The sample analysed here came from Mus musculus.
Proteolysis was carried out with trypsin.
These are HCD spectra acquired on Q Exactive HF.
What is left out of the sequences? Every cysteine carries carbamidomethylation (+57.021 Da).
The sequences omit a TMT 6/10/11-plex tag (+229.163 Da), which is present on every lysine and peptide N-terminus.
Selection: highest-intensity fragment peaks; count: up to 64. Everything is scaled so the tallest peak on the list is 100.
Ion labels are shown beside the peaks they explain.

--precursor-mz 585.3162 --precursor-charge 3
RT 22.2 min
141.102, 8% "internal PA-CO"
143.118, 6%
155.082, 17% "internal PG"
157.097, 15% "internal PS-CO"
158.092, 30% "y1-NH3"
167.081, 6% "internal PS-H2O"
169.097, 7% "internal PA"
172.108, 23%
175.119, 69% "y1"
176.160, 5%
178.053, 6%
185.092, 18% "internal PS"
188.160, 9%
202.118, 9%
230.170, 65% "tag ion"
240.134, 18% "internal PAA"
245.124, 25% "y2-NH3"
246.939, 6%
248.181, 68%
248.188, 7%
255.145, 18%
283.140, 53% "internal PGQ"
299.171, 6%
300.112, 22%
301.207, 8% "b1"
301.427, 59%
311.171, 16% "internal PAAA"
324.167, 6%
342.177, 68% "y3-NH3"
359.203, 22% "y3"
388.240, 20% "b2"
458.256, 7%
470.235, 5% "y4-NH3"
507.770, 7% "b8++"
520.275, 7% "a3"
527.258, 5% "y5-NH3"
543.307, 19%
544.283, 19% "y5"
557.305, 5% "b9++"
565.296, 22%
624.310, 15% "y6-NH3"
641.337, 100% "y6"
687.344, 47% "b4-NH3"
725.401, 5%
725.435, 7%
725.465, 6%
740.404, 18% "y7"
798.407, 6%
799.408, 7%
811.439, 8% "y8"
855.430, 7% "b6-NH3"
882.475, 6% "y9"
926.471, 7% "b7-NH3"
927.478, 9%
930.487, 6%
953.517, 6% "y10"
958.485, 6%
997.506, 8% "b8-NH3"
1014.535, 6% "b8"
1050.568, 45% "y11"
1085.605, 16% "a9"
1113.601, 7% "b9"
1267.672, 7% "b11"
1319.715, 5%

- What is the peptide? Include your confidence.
  ASCRPAAAVPGQPSR [99%]